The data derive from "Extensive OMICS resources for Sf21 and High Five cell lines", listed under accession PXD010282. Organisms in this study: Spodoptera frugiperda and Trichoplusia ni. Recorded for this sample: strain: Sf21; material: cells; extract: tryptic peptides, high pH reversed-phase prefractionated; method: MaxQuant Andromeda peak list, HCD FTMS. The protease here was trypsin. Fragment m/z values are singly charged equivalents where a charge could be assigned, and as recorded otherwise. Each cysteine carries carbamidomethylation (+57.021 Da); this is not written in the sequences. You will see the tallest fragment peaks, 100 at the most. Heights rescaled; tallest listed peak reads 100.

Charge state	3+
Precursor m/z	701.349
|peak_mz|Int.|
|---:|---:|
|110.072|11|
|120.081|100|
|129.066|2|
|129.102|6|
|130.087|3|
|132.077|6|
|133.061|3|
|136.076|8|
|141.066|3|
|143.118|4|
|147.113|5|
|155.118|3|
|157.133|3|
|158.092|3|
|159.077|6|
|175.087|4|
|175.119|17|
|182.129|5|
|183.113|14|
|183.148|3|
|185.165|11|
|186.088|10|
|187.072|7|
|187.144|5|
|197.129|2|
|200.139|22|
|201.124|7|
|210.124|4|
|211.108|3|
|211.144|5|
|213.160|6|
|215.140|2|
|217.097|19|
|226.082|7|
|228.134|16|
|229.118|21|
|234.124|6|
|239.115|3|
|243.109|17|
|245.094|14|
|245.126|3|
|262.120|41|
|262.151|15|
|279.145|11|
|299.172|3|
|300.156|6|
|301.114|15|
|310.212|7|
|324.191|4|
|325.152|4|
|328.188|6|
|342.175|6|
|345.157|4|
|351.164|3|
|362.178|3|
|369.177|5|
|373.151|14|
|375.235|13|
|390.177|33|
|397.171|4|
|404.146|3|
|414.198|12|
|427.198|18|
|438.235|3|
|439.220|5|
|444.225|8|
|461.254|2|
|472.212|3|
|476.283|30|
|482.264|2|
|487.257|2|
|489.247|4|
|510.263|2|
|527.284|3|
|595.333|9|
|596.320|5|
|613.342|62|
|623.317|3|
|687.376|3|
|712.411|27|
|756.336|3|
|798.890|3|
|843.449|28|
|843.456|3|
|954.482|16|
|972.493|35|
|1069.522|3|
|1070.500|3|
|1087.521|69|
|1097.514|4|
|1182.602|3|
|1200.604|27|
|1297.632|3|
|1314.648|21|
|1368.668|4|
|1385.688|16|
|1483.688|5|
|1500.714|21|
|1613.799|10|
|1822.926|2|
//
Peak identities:
ion	m/z
y1	175.119
y2	262.151
y3	375.235
y4	476.283
y5	613.342
y6	712.411
y7	843.449
y8	972.493
y9	1087.521
y10	1200.604
y11	1314.648
y12	1385.688
y13	1500.714
y14	1613.799
b2	262.120
b3	390.177
b4	489.247
y1-NH3	158.092
y2-NH3	245.126
y5-H2O	595.333
y5-NH3	596.320
y8-H2O	954.482
y9-NH3	1070.500
y10-H2O	1182.602
y11-NH3	1297.632
y12-NH3	1368.668
y13-NH3	1483.688
y14-NH3^2+	798.890
b2-NH3	245.094
b3-NH3	373.151
a2	234.124
a3	362.178
a4	461.254
internal DA-CO	159.077
internal IS-H2O	183.113
internal VL-CO	185.165
internal AN	186.088
internal DA	187.072
internal TI-CO	187.144
internal TI-H2O	197.129
internal QV-CO	200.139
internal IS	201.124
internal VL	213.160
internal TI	215.140
internal QV	228.134
internal LD	229.118
internal HT	239.115
internal NQ	243.109
internal ANL	299.172
internal LDA	300.156
internal DAN	301.114
internal VLD	328.188
internal NQV	342.175
internal LDAN	414.198
Imm-H	110.072
Imm-F	120.081
Interpretation: FNQVLDANLDEMVHTISR [99%]
Modifications: none
Formula: C90H144N26O30S
Theoretical neutral mass: 2101.0262 Da
Share of listed intensity explained: 81%
Neutral mass: 2101.025 Da
Order not fixed by the main ion series: F1-N2